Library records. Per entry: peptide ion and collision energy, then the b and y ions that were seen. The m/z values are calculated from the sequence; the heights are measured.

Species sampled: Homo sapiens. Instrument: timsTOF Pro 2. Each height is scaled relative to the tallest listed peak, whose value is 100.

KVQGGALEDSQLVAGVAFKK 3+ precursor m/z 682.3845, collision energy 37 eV
356.23 : 55 <b3>
422.28 : 16 <y3>
449.74 : 47 <b9^2>
466.80 : 34 <y9^2>
470.27 : 21 <b5>
493.25 : 59 <b10^2>
493.31 : 22 <y4>
541.31 : 50 <b6>
557.28 : 42 <b11^2>
574.35 : 30 <y11^2>
592.38 : 28 <y5>
613.82 : 39 <b12^2>
631.86 : 22 <y12^2>
649.40 : 100 <y6>
654.39 : 46 <b7>
663.36 : 33 <b13^2>
696.38 : 52 <y13^2>
720.44 : 69 <y7>
727.39 : 27 <b15^2>
783.44 : 28 <b8>
819.51 : 58 <y8>
845.46 : 19 <y17^2>
898.46 : 27 <b9>
909.49 : 49 <y18^2>
932.59 : 37 <y9>
985.49 : 71 <b10>
1060.65 : 35 <y10>
1113.55 : 28 <b11>
1147.68 : 23 <y11>
1226.64 : 16 <b12>
1262.71 : 9 <y12>
1325.71 : 10 <b13>
1504.84 : 26 <y14>
1552.83 : 9 <b16>

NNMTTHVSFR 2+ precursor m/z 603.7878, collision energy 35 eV
229.09 : 100 <b2>
645.35 : 84 <y5>
746.39 : 14 <y6>
847.44 : 67 <y7>
978.48 : 67 <y8>

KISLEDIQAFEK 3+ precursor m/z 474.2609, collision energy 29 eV
276.16 : 31 <y2>
329.22 : 35 <b3>
368.21 : 52 <y6^2>
423.22 : 47 <y3>
442.30 : 37 <b4>
494.26 : 69 <y4>
571.34 : 52 <b5>
622.32 : 38 <y5>
686.37 : 100 <b6>
735.40 : 26 <y6>
799.46 : 20 <b7>
850.43 : 30 <y7>
979.47 : 14 <y8>
998.55 : 12 <b9>

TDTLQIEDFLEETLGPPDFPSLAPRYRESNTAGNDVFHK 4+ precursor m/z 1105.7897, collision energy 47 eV
897.44 : 55 <y15^2>
1081.54 : 100 <y19^2>
1189.56 : 68 <y11>
1261.11 : 81 <y22^2>
1309.64 : 77 <y23^2>